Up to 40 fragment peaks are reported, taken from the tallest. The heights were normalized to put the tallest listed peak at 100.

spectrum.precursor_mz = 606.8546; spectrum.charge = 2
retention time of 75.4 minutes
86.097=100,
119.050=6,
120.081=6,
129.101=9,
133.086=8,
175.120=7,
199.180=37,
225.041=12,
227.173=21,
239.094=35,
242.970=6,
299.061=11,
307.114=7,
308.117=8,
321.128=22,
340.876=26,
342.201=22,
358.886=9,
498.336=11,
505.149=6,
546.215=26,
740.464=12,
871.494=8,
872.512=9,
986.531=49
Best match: LLDMLEPLLR
Probability: 99%
Lower-ranked matches: n/a
Calculated monoisotopic mass: 1211.6948 Da
Precursor error: -0.1 ppm
Intensity explained: 57%
Bond coverage: 5 of 9
Organism: Saccharomyces cerevisiae
Order taken from the database: L5-E6, P7-L9
Peak assignments: 86.097 (immonium L/I) | 175.120 (y1) | 199.180 (a2) | 227.173 (b2) | 342.201 (b3) | 498.336 (y4) | 740.464 (y6) | 871.494 (y7) | 986.531 (y8)

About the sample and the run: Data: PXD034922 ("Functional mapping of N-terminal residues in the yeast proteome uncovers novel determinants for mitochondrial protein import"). Sample: Saccharomyces cerevisiae. The digest was prepared with trypsin. The mass spectrometer used was Q Exactive, with HCD as the fragmentation method.